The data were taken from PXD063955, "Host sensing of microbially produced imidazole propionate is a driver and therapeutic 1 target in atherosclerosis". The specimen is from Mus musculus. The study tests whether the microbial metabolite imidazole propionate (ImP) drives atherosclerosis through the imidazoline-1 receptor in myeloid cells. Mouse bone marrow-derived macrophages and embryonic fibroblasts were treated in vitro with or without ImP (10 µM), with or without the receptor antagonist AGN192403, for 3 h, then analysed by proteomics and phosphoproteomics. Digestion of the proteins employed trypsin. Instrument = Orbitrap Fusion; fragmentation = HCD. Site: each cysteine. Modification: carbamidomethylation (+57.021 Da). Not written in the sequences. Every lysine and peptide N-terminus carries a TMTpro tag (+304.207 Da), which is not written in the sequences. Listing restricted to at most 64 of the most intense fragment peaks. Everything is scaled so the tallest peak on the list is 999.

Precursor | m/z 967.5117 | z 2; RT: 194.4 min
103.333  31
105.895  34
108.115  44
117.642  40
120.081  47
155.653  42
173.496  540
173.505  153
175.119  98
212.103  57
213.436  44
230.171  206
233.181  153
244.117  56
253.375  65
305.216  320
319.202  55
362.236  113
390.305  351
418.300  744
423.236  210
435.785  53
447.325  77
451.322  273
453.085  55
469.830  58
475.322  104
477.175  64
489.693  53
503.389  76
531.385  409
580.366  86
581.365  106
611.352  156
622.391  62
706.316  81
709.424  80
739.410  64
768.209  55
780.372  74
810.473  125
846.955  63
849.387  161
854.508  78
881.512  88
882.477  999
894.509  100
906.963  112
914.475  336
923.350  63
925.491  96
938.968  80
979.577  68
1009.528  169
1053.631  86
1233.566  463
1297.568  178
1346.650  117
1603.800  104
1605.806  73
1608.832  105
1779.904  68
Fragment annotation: 451.322 -> y1+ +K | 611.352 -> y2+ +C | 739.410 -> y3+ +Q | 925.491 -> y4+ +W | 362.236 -> b1+ +G | 475.322 -> b2+ +L | 622.391 -> b3+ +F | 709.424 -> b4+ +S | 894.509 -> b6+ +AN | 1009.528 -> b7+ +D | 447.325 -> a2+ | 120.081 -> immonium F | 305.216 -> whole tag
Candidates, best first:
  GLFSANDWQCK [0.90]
Theoretical neutral mass: 1933.0013 Da
Precursor mass error: +3.9 ppm
Share of listed intensity explained: 18%
Backbone bonds with an ion: 9 of 10
Protein: Zinc finger Ran-binding domain-containing protein 2 (Zranb2, Q9R020)
Position in protein: 62-72
Protein's organism: Mus musculus
Observed mass: 1933.009 Da
Order not shown by the fragments: A5-N6